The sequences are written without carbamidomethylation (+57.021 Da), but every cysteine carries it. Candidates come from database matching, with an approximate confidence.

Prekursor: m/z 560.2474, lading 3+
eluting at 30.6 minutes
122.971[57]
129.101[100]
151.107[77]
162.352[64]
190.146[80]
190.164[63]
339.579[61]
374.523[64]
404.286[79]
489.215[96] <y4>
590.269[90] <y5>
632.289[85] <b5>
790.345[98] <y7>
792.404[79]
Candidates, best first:
#1 REVCSEQAETGPCR: 90%
Mass error: +0.3 ppm | Matched intensity: 34% | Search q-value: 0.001 | Order taken from the database: R1-S5, E6-Q7, A8-E9, G11-R14

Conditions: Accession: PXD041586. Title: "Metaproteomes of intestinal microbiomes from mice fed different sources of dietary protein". Recorded for this sample: strain: C57BL/6J; material: feces; treatment: 20% casein protein diet. Digestion protease: trypsin. Instrument = Q Exactive HF; fragmentation = HCD.